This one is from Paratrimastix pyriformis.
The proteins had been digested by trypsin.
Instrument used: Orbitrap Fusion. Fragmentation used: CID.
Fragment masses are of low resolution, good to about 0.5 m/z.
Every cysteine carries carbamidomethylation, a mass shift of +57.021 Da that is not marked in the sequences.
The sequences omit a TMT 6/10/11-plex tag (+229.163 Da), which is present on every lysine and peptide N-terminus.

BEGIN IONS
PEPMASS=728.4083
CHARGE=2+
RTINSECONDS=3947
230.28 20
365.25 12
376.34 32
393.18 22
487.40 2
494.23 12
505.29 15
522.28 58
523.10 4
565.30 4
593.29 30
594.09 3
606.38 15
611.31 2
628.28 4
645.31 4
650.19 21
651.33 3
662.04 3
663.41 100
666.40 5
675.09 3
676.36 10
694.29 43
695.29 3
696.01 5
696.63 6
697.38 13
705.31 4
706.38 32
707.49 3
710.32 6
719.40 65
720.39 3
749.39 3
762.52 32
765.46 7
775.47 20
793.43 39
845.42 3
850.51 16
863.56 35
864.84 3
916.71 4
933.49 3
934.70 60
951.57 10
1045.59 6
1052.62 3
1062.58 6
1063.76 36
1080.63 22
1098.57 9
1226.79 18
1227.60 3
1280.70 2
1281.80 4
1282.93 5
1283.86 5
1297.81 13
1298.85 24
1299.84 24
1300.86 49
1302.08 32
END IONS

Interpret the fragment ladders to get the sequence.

Neutral precursor mass: 1454.802 Da, from m/z 728.4083 at charge 2+.

y ions: C-terminus first, starting mass water plus a proton (19.018):
y1 376.34: +357.32 = K(+229.16)
y2 505.29: +128.95 = E
y3 606.38: +101.09 = T
y4 663.41: +57.03 = G
y5 762.52: +99.11 = V
y6 863.56: +101.04 = T
y7 934.70: +71.14 = A
y8 1063.76: +129.06 = E
Interval from the last y ion to the full peptide (MH+): 392.05 = Y with the terminal +229.16

From a start of one proton (1.007), the b ions read from the N-terminal end:
b1 393.18: +392.17 = Y with the terminal +229.16
b2 522.28: +129.10 = E
b3 593.29: +71.01 = A
b4 694.29: +101.00 = T
b5 793.43: +99.14 = V
b6 850.51: +57.08 = G
b7 951.57: +101.06 = T
b8 1080.63: +129.06 = E
The whole peptide (MH+ - H2O) lies 357.17 above the last b ion, matching K(+229.16)

Sequence matched: YEATVGTEK (theoretical mass 1454.802 Da).

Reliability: 0.99
Assignments:
y1	376.34
y2	505.29
y3	606.38
y4	663.41
y5	762.52
y6	863.56
y7	934.70
y8	1063.76
b1	393.18
b2	522.28
b3	593.29
b4	694.29
b5	793.43
b6	850.51
b7	951.57
b8	1080.63
y2-18	487.40
y4-18	645.31
y6-18	845.42
y8-18	1045.59
b4-18	676.36
b5-18	775.47
b7-18	933.49
b8-18	1062.58
a1	365.25
a2	494.23
a3	565.30
a4	666.40
a5	765.46
a8	1052.62
parent-18^2+	719.40
b2 13C	523.10
b4 13C	695.29